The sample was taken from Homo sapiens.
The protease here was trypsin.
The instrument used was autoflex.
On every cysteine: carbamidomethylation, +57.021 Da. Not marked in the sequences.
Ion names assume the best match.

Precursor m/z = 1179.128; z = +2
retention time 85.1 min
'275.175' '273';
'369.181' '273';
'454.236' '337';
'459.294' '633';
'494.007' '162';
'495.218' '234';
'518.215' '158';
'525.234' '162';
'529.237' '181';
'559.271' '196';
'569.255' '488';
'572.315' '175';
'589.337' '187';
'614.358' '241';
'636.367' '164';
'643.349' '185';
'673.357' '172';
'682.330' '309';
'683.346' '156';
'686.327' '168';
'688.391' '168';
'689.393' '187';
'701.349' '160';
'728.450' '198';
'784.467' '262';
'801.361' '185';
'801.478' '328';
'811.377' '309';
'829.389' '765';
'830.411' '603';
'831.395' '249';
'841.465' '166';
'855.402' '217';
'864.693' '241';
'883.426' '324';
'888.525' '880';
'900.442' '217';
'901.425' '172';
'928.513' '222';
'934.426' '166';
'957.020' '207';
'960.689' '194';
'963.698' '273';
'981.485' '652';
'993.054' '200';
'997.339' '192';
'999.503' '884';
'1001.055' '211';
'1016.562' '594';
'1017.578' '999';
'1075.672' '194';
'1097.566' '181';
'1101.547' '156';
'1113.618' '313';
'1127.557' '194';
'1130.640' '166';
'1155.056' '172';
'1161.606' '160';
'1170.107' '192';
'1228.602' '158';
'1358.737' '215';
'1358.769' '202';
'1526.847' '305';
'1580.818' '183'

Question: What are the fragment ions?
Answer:
ion	m/z
y2+	275.175
y4+	459.294
y6+	688.391
y7+	801.478
y8+	888.525
y9+	1016.562
y12+	1358.769
b8+	829.389
b9+	900.442
b10+	999.503
b11+	1127.557
b12+	1228.602
y7-NH3+	784.467
b6-H2O+	569.255
b7-H2O+	682.330
b8-H2O+	811.377
b10-H2O+	981.485
precursor-H2O++	1170.107

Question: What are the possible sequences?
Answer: EEVAGTLEAVQTIQSITQALQK - 99%